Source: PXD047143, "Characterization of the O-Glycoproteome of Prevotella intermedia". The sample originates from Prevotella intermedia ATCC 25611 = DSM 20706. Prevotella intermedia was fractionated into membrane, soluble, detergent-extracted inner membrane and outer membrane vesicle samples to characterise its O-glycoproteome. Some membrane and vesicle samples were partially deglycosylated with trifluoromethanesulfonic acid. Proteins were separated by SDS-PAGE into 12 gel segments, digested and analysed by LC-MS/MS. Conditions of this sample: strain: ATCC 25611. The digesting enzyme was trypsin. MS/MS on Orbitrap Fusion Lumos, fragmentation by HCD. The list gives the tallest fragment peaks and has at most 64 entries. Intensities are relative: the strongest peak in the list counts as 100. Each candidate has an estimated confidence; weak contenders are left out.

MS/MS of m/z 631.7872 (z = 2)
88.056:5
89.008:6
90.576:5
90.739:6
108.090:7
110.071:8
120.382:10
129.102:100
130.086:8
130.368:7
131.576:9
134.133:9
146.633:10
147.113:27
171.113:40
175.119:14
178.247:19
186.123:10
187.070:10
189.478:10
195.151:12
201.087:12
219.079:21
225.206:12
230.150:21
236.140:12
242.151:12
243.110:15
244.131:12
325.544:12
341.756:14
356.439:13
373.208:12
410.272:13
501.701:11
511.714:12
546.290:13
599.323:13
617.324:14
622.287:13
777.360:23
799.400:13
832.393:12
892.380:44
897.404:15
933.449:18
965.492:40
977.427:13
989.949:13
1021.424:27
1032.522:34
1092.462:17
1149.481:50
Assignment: LGAEDC[+57.0215]ANK[+27.9949]EK (prob. 90%)
PTMs: carbamidomethylation on C6 and formylation on K9
Calculated mass: 1261.5609 Da
Mass error: -0.8 ppm
Intensity explained: 41%
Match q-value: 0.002
Source protein: Triosephosphate isomerase (tpiA, A0A2M8TS90)
Location: 515-525
What each peak is:
mz,ion
129.102,y1-H2O
1149.481,y10
892.380,y7
171.113,b2
147.113,y1
1021.424,y8
777.360,y6
1092.462,y9
617.324,y5
546.290,y4
242.151,b3
130.086,y1-NH3